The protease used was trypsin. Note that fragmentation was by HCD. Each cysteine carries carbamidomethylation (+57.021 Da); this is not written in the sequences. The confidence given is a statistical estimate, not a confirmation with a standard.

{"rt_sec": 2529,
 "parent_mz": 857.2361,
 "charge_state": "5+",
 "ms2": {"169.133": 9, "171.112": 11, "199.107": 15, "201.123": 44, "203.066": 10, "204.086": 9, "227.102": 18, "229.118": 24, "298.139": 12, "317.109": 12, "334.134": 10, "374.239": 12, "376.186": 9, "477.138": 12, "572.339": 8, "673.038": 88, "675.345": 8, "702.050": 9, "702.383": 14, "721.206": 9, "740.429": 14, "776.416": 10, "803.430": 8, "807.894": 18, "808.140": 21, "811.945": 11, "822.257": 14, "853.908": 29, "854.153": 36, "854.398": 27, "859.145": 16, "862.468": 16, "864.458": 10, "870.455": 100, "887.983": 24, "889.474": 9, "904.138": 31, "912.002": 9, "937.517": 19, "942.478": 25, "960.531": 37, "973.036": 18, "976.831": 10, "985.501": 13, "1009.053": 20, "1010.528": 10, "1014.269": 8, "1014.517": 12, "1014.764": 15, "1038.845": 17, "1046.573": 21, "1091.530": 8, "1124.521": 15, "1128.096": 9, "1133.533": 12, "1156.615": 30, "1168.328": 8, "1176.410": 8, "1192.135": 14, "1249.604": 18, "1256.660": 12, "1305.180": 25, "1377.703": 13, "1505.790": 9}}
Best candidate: DLFSQTLYTVSVSAVHDEGESPPVTAQETTRPVPAPTNLK (90%)
Modifications: none
Elemental formula: C188H297N49O65
Calculated monoisotopic mass: 4281.1441 Da
Error: +0.0 ppm
Share of listed intensity explained: 31%
Bonds covered: 12 of 39
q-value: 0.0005
Measured neutral mass: 4281.144 Da
Order not shown by the fragments: D1-L2, S4-V12, S13-E20, A26-V33, P34-A35, P36-T37, N38-K40
Interpreted peaks: 201.123 is a2; 229.118 is b2; 374.239 is y3; 376.186 is b3; 572.339 is y5; 673.038 is y19+++; 702.050 is y20+++; 702.383 is y20+++ iso1; 740.429 is y7; 803.430 is y15-NH3++; 811.945 is y15++; 862.468 is y16++; 912.002 is y17++; 960.531 is y18++; 976.831 is y28+++; 1009.053 is y19++; 1124.521 is b21-H2O++; 1133.533 is b21++